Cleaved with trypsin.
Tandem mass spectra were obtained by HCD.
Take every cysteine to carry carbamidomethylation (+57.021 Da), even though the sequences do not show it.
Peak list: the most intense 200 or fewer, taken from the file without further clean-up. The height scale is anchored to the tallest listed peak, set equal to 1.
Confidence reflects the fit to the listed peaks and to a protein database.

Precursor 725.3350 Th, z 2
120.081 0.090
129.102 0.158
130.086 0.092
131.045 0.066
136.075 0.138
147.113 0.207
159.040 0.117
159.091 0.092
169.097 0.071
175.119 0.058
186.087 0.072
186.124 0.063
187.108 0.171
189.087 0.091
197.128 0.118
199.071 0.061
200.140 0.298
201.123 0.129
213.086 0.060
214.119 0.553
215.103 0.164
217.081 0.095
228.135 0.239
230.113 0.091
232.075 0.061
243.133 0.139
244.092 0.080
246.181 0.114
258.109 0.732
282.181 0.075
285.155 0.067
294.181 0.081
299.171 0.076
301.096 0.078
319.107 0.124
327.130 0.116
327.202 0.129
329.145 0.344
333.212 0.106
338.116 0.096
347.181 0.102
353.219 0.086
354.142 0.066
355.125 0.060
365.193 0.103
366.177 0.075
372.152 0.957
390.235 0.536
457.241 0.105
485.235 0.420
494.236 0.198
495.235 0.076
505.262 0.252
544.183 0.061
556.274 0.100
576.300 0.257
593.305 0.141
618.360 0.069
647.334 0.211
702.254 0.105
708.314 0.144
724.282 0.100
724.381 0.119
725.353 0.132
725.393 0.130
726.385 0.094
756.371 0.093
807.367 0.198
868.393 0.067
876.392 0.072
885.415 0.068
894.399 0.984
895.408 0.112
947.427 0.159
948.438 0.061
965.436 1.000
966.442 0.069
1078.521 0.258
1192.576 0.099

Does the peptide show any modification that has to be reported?
Yes. Modification list: carbamylation on the N-terminus.

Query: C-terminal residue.
K = lysine.

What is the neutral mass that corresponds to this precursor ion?
Taking the proton mass 1.00728 off the m/z and then multiplying by 2 gives 1448.655 Da.

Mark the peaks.
  147.11 y1+
  246.18 y2+
  333.21 y3+
  390.24 y4+
  505.26 y5+
  576.30 y6+
  647.33 y7+
  807.37 y8+
  894.40 y9+
  965.44 y10+
  1078.52 y11+
  159.04 b1+
  258.11 b2+
  372.15 b3+
  485.24 b4+
  556.27 b5+
  129.10 y1-H2O+
  130.09 y1-NH3+
  876.39 y9-H2O+
  947.43 y10-H2O+
  354.14 b3-H2O+
  355.13 b3-NH3+
  131.05 a1+
  230.11 a2+
  457.24 a4+
  169.10 internal SV-H2O
  186.12 internal VN-CO
  187.11 internal SV
  200.14 internal NL-CO
  214.12 internal VN
  228.14 internal NL
  232.08 internal CA
  244.09 internal ADG
  299.17 internal NLA
  301.10 internal ASC-H2O
  319.11 internal ASC
  327.20 internal VNL
  895.41 y9+ 13C
  948.44 y10-H2O+ 13C
  966.44 y10+ 13C

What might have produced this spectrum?
(+43.01)-DVNLASCAADGSVK - 0.99

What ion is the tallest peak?
The m/z 965.436 peak is y10+, meaning the last 10 residues (ASCAADGSVK), charge 1+.

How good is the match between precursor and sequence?
Theory gives m/z 725.3356; the error is then -0.8 ppm.

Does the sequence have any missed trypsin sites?
No, none.